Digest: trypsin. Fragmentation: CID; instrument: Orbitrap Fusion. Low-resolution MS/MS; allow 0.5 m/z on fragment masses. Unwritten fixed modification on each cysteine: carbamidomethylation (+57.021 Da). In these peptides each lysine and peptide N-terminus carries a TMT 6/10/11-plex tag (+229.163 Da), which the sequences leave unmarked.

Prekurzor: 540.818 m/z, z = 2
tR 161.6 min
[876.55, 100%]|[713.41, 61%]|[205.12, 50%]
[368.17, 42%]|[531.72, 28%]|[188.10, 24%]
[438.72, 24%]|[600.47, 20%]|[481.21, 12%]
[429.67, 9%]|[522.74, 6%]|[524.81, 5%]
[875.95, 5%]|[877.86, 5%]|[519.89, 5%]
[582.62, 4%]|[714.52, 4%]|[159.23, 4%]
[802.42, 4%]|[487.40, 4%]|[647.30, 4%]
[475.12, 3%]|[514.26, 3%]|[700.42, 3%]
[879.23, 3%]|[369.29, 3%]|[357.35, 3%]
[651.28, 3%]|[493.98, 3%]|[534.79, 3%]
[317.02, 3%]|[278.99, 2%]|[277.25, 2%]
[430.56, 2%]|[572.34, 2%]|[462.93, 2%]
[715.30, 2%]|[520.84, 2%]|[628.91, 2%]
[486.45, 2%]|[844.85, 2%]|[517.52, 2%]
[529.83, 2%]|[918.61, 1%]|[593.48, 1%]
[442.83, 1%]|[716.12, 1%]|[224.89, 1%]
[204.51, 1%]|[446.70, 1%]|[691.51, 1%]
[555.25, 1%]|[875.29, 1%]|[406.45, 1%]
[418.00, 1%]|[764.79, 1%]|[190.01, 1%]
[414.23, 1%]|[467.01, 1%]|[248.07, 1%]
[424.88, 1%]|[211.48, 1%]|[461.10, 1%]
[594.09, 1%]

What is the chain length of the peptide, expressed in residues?
Residue count: 7.

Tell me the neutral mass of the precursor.
It is 1079.621 Da, since (m/z − 1.00728) × 2 gives that value.

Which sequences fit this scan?
SIGLLYW
Posterior probability: 99%

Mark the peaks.
205.12: y(1) +W, 368.17: y(2) +Y, 481.21: y(3) +L, 651.28: y(5) +GL, 487.40: b(3) +SIG, 600.47: b(4) +L, 713.41: b(5) +L, 876.55: b(6) +Y, 188.10: y(1)-NH3, 531.72: p-H2O^2, 159.23: immonium W, 369.29: y(2) iso1, 714.52: b(5) iso1